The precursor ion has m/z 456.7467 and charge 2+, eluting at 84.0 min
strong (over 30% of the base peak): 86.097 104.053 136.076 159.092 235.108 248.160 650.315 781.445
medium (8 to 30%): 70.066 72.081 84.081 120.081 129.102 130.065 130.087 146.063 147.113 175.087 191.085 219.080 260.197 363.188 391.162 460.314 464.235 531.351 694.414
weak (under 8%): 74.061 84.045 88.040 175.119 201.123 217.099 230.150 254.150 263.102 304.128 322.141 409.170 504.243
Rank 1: MSYASILK
Confidence: near certain
Chemical formula: C41H69N9O12S | Precursor mass error: +0.2 ppm | Bonds covered: 6 of 7 | Measured neutral mass: 911.479 Da
Fragment matches: K-17 immonium at 84.081, L/I immonium at 86.097, M immonium at 104.053, y1-18 at 129.102, y1-17 at 130.087, Y immonium at 136.076, y1 at 147.113, a2 at 191.085, SI internal at 201.123, b2 at 219.080, YA internal at 235.108, y2 at 260.197, SYA-18 internal at 304.128, SYA internal at 322.141, SYAS internal at 409.170, y4 at 460.314, y5 at 531.351, y6 at 694.414, y7 at 781.445

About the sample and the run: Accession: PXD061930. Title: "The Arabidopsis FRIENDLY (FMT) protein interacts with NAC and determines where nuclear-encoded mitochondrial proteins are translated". The sample was obtained from Arabidopsis thaliana. Sample details: material: seedlings; time: 8 days growth, 6 h biotin labelling; medium: liquid medium; extract: streptavidin-purified biotinylated proteins, on-bead trypsin digest. Proteins were proteolysed with trypsin. Data acquired on Q Exactive Plus.